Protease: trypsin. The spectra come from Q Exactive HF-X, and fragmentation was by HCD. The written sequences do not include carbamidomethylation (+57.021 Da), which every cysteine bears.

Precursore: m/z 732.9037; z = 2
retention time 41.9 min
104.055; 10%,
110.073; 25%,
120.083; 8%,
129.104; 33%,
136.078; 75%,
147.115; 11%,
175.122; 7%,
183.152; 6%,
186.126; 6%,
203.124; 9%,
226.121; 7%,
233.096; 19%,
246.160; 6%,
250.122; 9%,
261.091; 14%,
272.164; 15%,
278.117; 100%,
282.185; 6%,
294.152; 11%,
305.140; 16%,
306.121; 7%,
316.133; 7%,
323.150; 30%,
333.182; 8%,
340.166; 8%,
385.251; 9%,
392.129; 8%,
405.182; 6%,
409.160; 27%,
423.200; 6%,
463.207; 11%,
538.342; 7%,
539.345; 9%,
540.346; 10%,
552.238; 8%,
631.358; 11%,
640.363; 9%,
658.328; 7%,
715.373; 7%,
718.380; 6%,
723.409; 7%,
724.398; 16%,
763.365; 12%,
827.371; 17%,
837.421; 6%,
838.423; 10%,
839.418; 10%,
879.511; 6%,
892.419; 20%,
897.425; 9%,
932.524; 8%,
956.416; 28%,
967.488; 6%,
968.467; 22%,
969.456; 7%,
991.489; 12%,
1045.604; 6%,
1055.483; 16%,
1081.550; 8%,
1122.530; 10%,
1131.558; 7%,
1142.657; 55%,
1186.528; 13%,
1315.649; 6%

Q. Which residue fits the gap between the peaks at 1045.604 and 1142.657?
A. Delta = 97.053; match: proline (P) (residue mass 97.053).

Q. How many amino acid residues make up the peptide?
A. 13 residues.

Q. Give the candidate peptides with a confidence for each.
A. ANHPLTLTLEEAR
How sure: near certain

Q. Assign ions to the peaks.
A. 1142.657 = y10, 323.150 = b3, 110.073 = imm H, 305.140 = b3-H2O, 631.358 = y11-H2O++, 640.363 = y11++, 932.524 = y8, 175.122 = y1, 306.121 = b3-NH3, 1045.604 = y9, 718.380 = y6, 246.160 = y2
Probable co-eluting peptide: YNMVEFQEEM[Oxidation]K, charge 2, m/z 732.32; its peaks: 147.115 = y1, 278.117 = b2, 294.152 = y2, 409.160 = b3, 423.200 = y3, 552.238 = y4, 827.371 = y6, 956.416 = y7, 1055.483 = y8, 1186.528 = y9